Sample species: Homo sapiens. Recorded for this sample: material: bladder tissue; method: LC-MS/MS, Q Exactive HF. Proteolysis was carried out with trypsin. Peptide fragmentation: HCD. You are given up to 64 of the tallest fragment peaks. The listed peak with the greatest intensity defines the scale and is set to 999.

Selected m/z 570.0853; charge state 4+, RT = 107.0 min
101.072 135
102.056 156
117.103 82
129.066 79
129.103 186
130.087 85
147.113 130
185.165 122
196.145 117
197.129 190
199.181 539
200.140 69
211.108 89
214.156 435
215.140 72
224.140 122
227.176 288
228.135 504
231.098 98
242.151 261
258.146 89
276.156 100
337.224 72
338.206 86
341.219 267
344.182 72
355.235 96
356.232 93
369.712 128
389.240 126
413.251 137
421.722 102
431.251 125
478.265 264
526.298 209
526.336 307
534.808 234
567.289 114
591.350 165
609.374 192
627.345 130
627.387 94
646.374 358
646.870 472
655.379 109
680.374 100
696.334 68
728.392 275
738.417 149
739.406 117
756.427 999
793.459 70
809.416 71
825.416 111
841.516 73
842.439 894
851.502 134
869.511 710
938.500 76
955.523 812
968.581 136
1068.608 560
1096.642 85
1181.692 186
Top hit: KNIGLTELVQIIINTTHLEK
Confidence: almost certain
Alternatives: none found
Theoretical neutral mass: 2276.3104 Da
Precursor mass error: +0.8 ppm
Share of listed intensity explained: 90%
Taxon: Homo sapiens
What each peak is:
b7: 756.427
y7: 842.439
y8: 955.523
b8: 869.511
y9: 1068.608
int II-CO: 199.181
int NI: 228.135
y11-NH3^2: 646.870
int QI-CO: 214.156
y11-H2O^2: 646.374
b5: 526.336
int II: 227.176
y6: 728.392
int LVQ: 341.219
y8^2: 478.265
int QI: 242.151
y9^2: 534.808
y4: 526.298
b6-H2O: 609.374
int LT-H2O: 197.129
y10: 1181.692
y1-H2O: 129.103
y10^2: 591.350
imm. E: 102.056
b7-H2O: 738.417
b4: 413.251
b9: 968.581
imm. Q: 101.072
b8-H2O: 851.502
y1: 147.113
y5: 627.345
b7-H2O^2: 369.712
y3: 389.240
b7-NH3: 739.406
y7-NH3: 825.416
y11^2: 655.379
y7^2: 421.722
y2: 276.156
int TE: 231.098
int QII: 355.235
b6: 627.387
b3: 356.232
y2-H2O: 258.146
y1-NH3: 130.087
b10: 1096.642
y8-NH3: 938.500
a8: 841.516
int LT: 215.140
int LTE: 344.182
int NI-CO: 200.140